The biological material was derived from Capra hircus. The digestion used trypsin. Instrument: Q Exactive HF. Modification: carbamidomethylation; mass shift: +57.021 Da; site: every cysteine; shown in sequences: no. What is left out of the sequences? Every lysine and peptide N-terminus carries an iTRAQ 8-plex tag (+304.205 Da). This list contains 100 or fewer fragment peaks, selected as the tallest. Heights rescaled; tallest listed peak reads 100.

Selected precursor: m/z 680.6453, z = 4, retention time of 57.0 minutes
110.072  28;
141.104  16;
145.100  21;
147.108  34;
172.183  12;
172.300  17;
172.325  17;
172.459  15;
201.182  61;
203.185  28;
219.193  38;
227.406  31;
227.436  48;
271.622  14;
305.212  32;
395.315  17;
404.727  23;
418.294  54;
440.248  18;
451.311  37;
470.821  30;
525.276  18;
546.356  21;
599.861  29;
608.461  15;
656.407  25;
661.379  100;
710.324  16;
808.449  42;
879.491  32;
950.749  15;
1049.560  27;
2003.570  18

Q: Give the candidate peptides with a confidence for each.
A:
1) LQDFASTVELLEEGKK (very high, 99%)

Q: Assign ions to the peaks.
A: 451.31 (y(1)), 470.82 (y(3)²⁺), 599.86 (y(5)²⁺), 656.41 (y(6)²⁺), 418.29 (b(1)), 546.36 (b(2)), 661.38 (b(3)), 808.45 (b(4)), 879.49 (b(5)), 1049.56 (b(7)-H2O), 305.21 (whole tag)

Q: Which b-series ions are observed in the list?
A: b1, b2, b3, b4 and b5.

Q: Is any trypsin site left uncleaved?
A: After K15; 1 in total.

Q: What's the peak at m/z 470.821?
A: m/z 470.821 is assigned as y(3)²⁺, that is, the last 3 residues (GKK), charge 2+.

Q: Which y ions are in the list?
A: y1, y3, y5 and y6.